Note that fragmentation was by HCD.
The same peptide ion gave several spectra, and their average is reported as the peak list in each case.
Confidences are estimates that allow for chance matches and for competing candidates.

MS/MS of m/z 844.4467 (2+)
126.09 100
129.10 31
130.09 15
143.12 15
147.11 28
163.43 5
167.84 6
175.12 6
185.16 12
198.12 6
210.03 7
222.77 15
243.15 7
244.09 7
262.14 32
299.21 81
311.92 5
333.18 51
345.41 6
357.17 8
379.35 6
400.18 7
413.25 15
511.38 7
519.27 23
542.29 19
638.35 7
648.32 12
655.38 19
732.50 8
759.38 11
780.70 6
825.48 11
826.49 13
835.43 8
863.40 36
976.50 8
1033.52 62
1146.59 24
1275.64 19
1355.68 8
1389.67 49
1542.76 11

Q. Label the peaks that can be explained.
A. {"147.11": "y_1", "262.14": "y_2", "333.18": "y_3", "519.27": "y_5", "648.32": "y_6", "863.40": "y_8", "976.50": "y_9", "1033.52": "y_10", "1146.59": "y_11", "1275.64": "y_12", "1389.67": "y_13", "759.38": "y_14(2+)", "299.21": "b_2", "413.25": "b_3", "542.29": "b_4", "655.38": "b_5", "825.48": "b_7", "129.10": "y_1-H2O", "130.09": "y_1-NH3", "143.12": "a_1", "835.43": "precursor-H2O(2+)", "243.15": "internal KN", "244.09": "internal NE", "357.17": "internal NEL", "126.09": "immonium K(ac)-NH3"}

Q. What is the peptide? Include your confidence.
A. K[Acetyl]KNELGLSQESVADK
Probability: 85%
Other contenders: KK[Acetyl]NELGLSQESVADK, 10%

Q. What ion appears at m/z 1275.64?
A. The identity of the m/z 1275.64 peak is y_12: the last 12 residues (ELGLSQESVADK), charge 1+.